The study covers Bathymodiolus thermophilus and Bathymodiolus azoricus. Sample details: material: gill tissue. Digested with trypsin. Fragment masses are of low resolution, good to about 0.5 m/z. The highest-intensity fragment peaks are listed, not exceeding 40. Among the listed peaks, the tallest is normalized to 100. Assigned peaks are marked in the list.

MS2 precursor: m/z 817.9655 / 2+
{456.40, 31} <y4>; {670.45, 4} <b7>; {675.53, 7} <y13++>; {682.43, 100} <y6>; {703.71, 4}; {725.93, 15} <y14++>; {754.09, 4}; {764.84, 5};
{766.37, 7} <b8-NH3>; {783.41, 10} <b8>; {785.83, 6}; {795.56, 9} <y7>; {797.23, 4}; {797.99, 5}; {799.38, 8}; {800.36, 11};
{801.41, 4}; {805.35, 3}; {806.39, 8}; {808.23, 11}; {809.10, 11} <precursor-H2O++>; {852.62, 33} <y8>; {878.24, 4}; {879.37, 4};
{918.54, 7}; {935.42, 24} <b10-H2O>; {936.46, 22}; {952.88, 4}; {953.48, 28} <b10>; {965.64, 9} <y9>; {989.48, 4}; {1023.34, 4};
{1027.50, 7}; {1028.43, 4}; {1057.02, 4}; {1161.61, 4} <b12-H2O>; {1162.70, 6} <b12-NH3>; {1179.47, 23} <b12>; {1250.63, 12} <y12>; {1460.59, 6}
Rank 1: AITVGNNLGLPEPALR
Reliability: high, 99%
Other contenders: none close
Calculated monoisotopic mass: 1633.9152 Da
Precursor mass error: +0.8 ppm
Bond coverage: 8 of 15
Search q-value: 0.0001
Order not fixed by the main ion series: A1-I2, G5-N7, P11-E12, P13-R16